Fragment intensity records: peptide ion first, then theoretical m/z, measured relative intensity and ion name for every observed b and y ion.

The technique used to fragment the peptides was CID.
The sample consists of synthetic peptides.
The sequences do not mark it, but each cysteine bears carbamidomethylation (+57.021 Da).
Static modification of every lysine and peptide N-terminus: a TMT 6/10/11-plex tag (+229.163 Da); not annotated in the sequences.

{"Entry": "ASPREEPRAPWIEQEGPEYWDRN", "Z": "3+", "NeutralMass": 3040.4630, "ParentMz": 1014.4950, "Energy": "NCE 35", "mz_values": [289.162,388.239,450.243,576.820,583.249,590.268,612.338,641.393,753.331,753.904,770.436,810.446,861.381,874.968,882.374,899.478,938.997,945.426,979.427,996.531,1003.518,1023.477,1032.029,1036.448,1072.003,1080.555,1136.525,1145.077,1152.632,1165.491,1226.608,1293.549,1319.648,1320.722,1327.623,1377.161,1422.592,1535.676,1818.808,1889.845], "intensity_values": [2.0,2.0,4.0,6.0,1.0,1.0,2.0,3.0,14.0,5.0,12.0,4.0,4.0,27.0,7.0,74.0,5.0,2.0,9.0,3.0,21.0,2.0,4.0,15.0,100.0,3.0,7.0,25.0,1.0,2.0,3.0,6.0,3.0,1.0,2.0,70.0,2.0,1.0,3.0,1.0], "ion": ["y2","b2","b6^2","b8^2","y9^2","y4","b9^2","b4","y5","b11^2","b5","b12^2","y13^2","b13^2","y6","b6","b14^2","y15^2","y7","b7","b15^2","y16^2","b16^2","y8","y17^2","b17^2","y18^2","b18^2","b8","y9","b19^2","y10","b20^2","b10","y21^2","b21^2","y11","y12","y14","y15"]}

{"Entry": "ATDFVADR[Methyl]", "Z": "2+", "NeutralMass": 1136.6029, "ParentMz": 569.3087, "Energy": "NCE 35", "mz_values": [189.135,301.207,304.162,375.199,402.255,419.209,474.267,517.282,621.336,664.350,736.362,763.419,834.456,837.410,949.483], "intensity_values": [38.0,10.0,2.0,2.0,6.0,2.0,3.0,100.0,82.0,21.0,7.0,22.0,16.0,13.0,88.0], "ion": ["y1","b1","y2","y3","b2","y7^2","y4","b3","y5","b4","y6","b5","b6","y7","b7"]}

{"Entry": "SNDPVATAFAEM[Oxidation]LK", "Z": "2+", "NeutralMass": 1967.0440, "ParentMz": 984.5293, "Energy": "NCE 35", "mz_values": [317.202,376.276,431.245,489.360,546.272,636.395,742.393,765.438,813.430,836.475,914.478,1054.580,1132.584,1155.628,1203.621,1226.665,1332.663,1422.786,1479.699,1592.783], "intensity_values": [2.6,6.5,3.9,2.6,100.0,2.6,6.5,2.6,6.5,3.9,5.2,3.9,3.9,5.2,3.9,3.9,5.2,53.2,1.3,2.6], "ion": ["b1","y1","b2","y2","b3","y3","b5","y4","b6","y5","b7","y7","b9","y8","b10","y9","b11","y11","b12","b13"]}

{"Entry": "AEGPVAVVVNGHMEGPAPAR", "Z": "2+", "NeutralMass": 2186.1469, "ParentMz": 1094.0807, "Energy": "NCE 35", "mz_values": [343.209,430.250,487.271,511.299,568.320,584.324,667.835,680.383,683.393,697.363,717.370,745.903,752.888,754.430,810.424,828.403,838.935,850.949,853.498,879.459,887.461,922.980,943.981,952.567,965.462,971.506,1007.025,1022.484,1051.635,1136.527,1165.678,1222.699,1235.595,1334.663,1359.758,1433.732,1490.799,1504.769,1603.837,1619.841,1676.863,1700.890,1757.911,1844.953,1886.954], "intensity_values": [5.0,45.0,25.0,6.0,91.0,11.0,1.0,6.0,56.0,15.0,2.0,4.0,1.0,92.0,7.0,24.0,9.0,5.0,86.0,6.0,3.0,15.0,6.0,63.0,17.0,1.0,7.0,43.0,42.0,62.0,23.0,10.0,76.0,100.0,15.0,59.0,10.0,54.0,7.0,41.0,5.0,25.0,48.0,9.0,15.0], "ion": ["y3","b2","b3","y5","y6","b4","y13^2","b12^2","b5","y7","y14^2","b13^2","y15^2","b6","b14^2","y8","b15^2","y17^2","b7","y18^2","b16^2","b17^2","y19^2","b8","y9","b18^2","b19^2","y10","b9","y11","b10","b11","y12","y13","b12","y14","b13","y15","y16","b14","b15","y17","y18","b17","y19"]}

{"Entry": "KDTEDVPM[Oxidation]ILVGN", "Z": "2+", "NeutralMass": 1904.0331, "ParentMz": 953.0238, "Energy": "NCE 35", "mz_values": [402.235,515.319,573.824,587.428,622.350,695.868,702.455,752.410,759.407,803.503,808.952,858.475,886.997,932.545,1047.572,1146.641,1203.593,1243.693,1390.729,1503.813,1616.897], "intensity_values": [2.0,2.0,13.0,3.0,5.0,35.0,17.0,96.0,21.0,2.0,100.0,96.0,40.0,5.0,59.0,100.0,2.0,1.0,4.0,5.0,1.0], "ion": ["y4","y5","b6^2","b1","b7^2","b8^2","b2","b9^2","y7","b3","b10^2","y8","b12^2","b4","b5","b6","y11","b7","b8","b9","b10"]}